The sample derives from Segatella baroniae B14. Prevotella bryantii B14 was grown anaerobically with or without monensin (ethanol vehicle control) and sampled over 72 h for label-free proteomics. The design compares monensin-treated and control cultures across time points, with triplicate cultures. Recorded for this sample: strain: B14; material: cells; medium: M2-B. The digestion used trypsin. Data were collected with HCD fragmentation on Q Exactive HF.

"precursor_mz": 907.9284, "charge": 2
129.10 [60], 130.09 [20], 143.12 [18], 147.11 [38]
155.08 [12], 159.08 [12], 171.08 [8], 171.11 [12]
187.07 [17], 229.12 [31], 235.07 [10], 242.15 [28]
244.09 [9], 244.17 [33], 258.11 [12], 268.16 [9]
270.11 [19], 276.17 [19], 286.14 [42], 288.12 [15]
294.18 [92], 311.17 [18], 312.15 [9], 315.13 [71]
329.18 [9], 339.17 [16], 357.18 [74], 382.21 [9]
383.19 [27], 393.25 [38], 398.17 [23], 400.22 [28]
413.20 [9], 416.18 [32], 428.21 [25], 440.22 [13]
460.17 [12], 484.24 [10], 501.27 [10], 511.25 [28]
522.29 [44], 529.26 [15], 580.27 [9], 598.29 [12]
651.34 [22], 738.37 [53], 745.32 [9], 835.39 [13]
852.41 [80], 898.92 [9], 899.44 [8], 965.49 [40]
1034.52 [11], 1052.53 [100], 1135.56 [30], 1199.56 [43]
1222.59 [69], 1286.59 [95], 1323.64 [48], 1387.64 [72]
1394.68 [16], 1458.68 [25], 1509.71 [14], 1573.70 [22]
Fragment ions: 147.11 y1 +K | 294.18 y2 +F | 393.25 y3 +V | 522.29 y4 +E | 651.34 y5 +E | 738.37 y6 +S | 852.41 y7 +N | 965.49 y8 +L | 1052.53 y9 +S | 1199.56 y10 +M(+15.99) | 1286.59 y11 +S | 1387.64 y12 +T | 1458.68 y13 +A | 1573.70 y14 +D | 242.15 b3 +AGI | 357.18 b4 +D | 428.21 b5 +A | 529.26 b6 +T | 129.10 y1-18 | 130.09 y1-17 | 276.17 y2-18 | 835.39 y7-17 | 1034.52 y9-18 | 1135.56 y10-64 | 1222.59 y11-64 | 1323.64 y12-64 | 1394.68 y13-64 | 1509.71 y14-64 | 339.17 b4-18 | 511.25 b6-18 | 598.29 b7-18 | 745.32 b8-18 | 329.18 a4 | 400.22 a5 | 501.27 a6 | 898.92 parent-18(2+) | 143.12 internal GI-28 | 159.08 internal DA-28 | 171.11 internal GI | 187.07 internal DA | 229.12 internal ID | 235.07 internal SM(+15.99) | 270.11 internal DAT-18 | 286.14 internal GID | 288.12 internal DAT | 460.17 internal NSEE
Top hit: AGIDATSM(+15.99)SLNSEEVFK (0.99)
PTMs: oxidation on M8
Share of listed intensity explained: 83%
Protein match: Outer membrane protein beta-barrel domain-containing protein (PBR_2304, D8DU39)